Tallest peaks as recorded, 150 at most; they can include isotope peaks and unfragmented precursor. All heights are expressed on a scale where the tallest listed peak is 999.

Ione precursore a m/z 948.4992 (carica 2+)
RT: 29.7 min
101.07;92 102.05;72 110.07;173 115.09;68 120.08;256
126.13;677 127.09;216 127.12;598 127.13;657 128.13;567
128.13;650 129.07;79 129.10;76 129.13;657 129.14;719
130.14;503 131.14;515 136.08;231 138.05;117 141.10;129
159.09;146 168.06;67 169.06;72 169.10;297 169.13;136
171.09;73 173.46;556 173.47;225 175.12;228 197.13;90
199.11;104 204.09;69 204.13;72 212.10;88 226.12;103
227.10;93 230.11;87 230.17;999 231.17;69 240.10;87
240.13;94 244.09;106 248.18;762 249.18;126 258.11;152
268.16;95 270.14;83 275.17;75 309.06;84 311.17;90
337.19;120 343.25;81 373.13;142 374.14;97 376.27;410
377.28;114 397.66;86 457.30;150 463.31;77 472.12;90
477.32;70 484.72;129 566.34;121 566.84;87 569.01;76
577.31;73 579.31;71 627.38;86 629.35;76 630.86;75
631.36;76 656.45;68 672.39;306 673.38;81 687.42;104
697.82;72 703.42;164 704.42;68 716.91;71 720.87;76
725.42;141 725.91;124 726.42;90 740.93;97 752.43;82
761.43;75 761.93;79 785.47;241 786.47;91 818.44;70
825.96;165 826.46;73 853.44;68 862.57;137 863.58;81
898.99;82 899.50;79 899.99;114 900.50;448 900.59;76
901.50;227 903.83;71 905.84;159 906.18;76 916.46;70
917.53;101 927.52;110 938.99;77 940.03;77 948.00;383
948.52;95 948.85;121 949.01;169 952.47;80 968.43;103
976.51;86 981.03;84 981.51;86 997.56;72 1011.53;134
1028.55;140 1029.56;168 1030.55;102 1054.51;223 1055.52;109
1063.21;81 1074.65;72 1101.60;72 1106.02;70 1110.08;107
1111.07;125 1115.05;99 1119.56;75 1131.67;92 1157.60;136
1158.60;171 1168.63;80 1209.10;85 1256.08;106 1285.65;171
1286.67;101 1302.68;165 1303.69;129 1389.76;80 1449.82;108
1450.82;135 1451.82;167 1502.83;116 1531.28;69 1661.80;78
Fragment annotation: none
Rank 1: no confident match

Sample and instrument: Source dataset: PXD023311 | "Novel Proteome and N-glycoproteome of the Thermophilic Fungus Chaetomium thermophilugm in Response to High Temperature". The sample is from Thermochaetoides thermophila. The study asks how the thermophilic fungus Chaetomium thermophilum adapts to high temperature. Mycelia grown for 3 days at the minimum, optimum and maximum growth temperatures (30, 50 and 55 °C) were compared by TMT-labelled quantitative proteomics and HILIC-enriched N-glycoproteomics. Conditions of this sample: strain: CGMCC 3.17990; material: mycelium; medium: CCM medium; time: 3 days growth; temperature: 30, 50 and 55 °C mixed in one TMT set; fraction: 14. The protease here was trypsin. Spectra were recorded on Q Exactive Plus using HCD fragmentation.